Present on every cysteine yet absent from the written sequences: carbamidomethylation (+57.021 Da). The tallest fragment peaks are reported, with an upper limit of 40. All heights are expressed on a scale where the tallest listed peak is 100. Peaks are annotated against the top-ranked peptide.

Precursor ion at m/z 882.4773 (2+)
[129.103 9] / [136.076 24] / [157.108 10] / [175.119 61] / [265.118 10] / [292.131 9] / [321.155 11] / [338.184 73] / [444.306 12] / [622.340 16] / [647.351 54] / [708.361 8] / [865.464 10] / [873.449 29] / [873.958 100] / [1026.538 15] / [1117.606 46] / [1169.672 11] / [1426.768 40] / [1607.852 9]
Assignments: y1 +R (175.12) | y2 +Y (338.18) | y9 (1117.61) | y13 (1607.85) | b5 (647.35) | b10 (1169.67) | b12 +QE (1426.77) | y1-H2O (157.11) | y2-NH3 (321.16) | precursor-NH3^2 (873.96) | imm(Y) (136.08)
Possible identities:
  RVVYEPVNLVQEYR (probable)
Modifications: none
Precursor mass error: +1.9 ppm
Cleavages seen: 5 of 13
Protein's organism: Paracoccus denitrificans
Precursor neutral mass: 1762.940 Da

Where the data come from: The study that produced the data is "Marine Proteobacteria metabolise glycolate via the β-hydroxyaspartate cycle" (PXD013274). Source species: Paracoccus denitrificans PD1222. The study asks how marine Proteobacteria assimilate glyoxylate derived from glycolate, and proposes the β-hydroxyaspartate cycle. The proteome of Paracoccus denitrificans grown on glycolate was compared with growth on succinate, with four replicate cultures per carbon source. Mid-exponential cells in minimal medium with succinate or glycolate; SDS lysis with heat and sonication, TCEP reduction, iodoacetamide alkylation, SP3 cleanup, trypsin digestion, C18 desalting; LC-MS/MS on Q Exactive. The sample: strain: PD1222; material: cells; time: mid-exponential phase; extract: SDS lysate, tryptic peptides (SP3). Digestion was done with trypsin. Acquired on Q Exactive.